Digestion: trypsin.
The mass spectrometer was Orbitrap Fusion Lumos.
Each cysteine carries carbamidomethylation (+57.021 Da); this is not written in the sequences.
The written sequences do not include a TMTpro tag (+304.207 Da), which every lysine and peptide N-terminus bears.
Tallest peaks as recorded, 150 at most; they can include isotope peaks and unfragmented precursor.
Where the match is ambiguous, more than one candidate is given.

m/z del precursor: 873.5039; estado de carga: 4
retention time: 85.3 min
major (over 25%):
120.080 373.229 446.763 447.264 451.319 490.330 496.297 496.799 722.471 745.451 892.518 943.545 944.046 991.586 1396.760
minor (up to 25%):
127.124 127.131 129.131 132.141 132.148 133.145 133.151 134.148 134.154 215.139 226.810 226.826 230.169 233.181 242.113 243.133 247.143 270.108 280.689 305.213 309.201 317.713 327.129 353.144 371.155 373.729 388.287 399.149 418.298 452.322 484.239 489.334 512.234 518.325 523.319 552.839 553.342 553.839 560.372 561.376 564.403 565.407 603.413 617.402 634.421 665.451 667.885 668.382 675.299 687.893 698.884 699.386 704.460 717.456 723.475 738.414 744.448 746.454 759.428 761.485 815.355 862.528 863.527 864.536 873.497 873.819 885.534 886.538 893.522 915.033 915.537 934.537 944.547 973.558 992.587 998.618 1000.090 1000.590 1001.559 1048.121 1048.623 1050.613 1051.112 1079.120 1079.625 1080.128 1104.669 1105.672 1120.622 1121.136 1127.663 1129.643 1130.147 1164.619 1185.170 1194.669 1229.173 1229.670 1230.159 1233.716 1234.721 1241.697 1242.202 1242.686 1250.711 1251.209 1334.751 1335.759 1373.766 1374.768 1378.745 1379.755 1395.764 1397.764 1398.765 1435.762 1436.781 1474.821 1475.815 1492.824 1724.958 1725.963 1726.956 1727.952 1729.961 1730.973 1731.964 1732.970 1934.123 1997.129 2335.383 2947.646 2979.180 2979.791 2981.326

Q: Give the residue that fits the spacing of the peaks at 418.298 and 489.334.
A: Gap: 71.036 | Match: alanine (A) | Residue mass: 71.037

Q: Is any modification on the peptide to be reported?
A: No, there is none to report.

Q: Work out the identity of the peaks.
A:
y1 451.319
y2 564.403
y3 665.451
y4 722.471
y5 885.534
y6 998.618
y7 1127.663
y8 1242.686
y10 1396.760
y10++ 698.884
y11++ 915.033
y12++ 943.545
y13++ 1000.090
y14++ 1050.613
y15++ 1079.120
y16++ 1129.643
y18++ 1250.711
y20++ 1373.766
y23+++ 1001.559
b1 418.298
b2 489.334
b3 560.372
b5 745.451
b6 892.518
b7 991.586
b8 1104.669
b9 1233.716
b10 1334.751
b12 1492.824
b15++ 1048.121
y4-H2O 704.460
y10-H2O 1378.745
y12-H2O++ 934.537
y17-H2O++ 1185.170
y18-H2O++ 1241.697
b12-H2O 1474.821
a5 717.456
parent++++ 873.497
int(TI) 215.139
int(IE) 243.133
int(FV) 247.143
int(PGD) 270.108
int(PGDE) 399.149
int(GK) 490.330
int(PGDEL) 512.234
int(IGK) 603.413
int(PGDELY) 675.299
imm. F 120.080
cleaved tag 305.213
reporter ion 127.124
reporter ion 127.131
reporter ion 129.131
reporter ion 132.141
reporter ion 132.148
reporter ion 133.145
reporter ion 133.151
reporter ion 134.148
reporter ion 134.154
y1 isotope 452.322
b3 isotope 561.376
y2 isotope 565.407
y10++ isotope 699.386
y4 isotope 723.475
b5 isotope 746.454
y5 isotope 886.538
b6 isotope 893.522
y11++ isotope 915.537
y12++ isotope 944.046
y12++ 2nd isotope 944.547
b7 isotope 992.587
y13++ isotope 1000.590
b15++ isotope 1048.623
y14++ isotope 1051.112
y15++ isotope 1079.625
y15++ 2nd isotope 1080.128
b8 isotope 1105.672
y16++ isotope 1130.147
b9 isotope 1234.721
y18-H2O++ isotope 1242.202
y18++ isotope 1251.209
b10 isotope 1335.759
y10-H2O isotope 1379.755
y10 isotope 1397.764
y10 2nd isotope 1398.765
b12-H2O isotope 1475.815

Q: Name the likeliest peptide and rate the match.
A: LAAGQFVIETGTIGKPGDELYGTIK [very high]